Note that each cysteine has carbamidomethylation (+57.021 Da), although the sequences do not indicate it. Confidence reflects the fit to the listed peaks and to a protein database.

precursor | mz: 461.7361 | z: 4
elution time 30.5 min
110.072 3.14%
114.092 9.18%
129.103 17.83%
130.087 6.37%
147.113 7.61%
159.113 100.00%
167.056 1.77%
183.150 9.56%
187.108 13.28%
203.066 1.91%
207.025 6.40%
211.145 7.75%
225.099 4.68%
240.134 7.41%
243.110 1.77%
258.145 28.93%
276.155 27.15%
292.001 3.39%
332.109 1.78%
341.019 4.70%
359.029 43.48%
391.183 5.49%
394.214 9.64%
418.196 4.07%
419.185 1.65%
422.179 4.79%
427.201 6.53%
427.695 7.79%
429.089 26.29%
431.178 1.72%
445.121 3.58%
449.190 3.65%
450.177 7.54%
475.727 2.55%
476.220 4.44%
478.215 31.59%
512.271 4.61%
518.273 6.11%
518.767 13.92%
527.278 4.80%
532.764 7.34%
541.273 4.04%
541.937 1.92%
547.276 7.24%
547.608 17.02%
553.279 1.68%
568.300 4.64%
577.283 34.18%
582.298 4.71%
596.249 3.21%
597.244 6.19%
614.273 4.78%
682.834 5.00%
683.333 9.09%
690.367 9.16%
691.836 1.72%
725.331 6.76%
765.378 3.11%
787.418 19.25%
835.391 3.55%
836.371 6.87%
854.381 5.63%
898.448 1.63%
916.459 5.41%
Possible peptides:
1) SVQNSHFKEPLVSDEK (firm, 99%)
Modifications: none | Elemental formula: C80H126N22O28 | Theoretical neutral mass: 1842.9112 Da | Precursor error: +2.2 ppm | Explained intensity: 57% | Cleavages seen: 10 of 15 | Protein match: Dual specificity protein kinase TTK (TTK, P33981) | Residues: 329-344 | Taxon: Homo sapiens | Precursor neutral mass: 1842.915 Da | Order not shown by the fragments: S1-V2, N4-K8
Annotated peaks:
147.113  y1
276.155  y2
391.183  y3
478.215  y4
577.283  y5
690.367  y6
787.418  y7
394.214  y7++
916.459  y8
765.378  y13++
553.279  y14+++
187.108  b2
129.103  y1-H2O
130.087  y1-NH3
258.145  y2-H2O
898.448  y8-H2O
159.113  a2
183.150  int. PL-CO
203.066  int. SD
211.145  int. PL
225.099  int. SH
243.110  int. QN
332.109  int. SDE
431.178  int. VSDE
512.271  int. PLVSD
110.072  immonium H

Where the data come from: Source species: Homo sapiens. Protein digestion was performed with trypsin. For these spectra the fragmentation method was HCD.